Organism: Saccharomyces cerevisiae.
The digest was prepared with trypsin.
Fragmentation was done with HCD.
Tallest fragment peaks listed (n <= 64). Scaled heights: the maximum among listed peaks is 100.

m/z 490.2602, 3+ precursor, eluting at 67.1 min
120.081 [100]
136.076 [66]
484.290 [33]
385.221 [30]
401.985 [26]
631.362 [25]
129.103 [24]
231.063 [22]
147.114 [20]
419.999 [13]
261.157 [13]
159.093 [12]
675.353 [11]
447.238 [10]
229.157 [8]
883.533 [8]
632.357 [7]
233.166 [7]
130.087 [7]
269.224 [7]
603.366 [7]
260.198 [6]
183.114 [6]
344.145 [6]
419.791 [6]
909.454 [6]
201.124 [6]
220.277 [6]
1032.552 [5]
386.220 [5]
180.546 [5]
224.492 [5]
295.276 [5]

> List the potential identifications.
{"RIDVFYDLWNK": "secure"}

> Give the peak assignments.
147.11 (y1+) | 261.16 (y2+) | 447.24 (y3+) | 675.35 (y5+) | 385.22 (b3+) | 484.29 (b4+) | 631.36 (b5+) | 909.45 (b7+) | 129.10 (y1-H2O+) | 130.09 (y1-NH3+) | 603.37 (a5+) | 120.08 (immonium F) | 136.08 (immonium Y) | 159.09 (immonium W)

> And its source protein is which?
COX3 mRNA-specific translational activator PET494 (PET494, P07390), residues 242 to 252.

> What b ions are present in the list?
b3, b4, b5 and b7.

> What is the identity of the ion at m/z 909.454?
Identity of m/z 909.454: b7+ - the first 7 residues (RIDVFYD), charge 1+.

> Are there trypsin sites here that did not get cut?
Uncut after R1; total 1.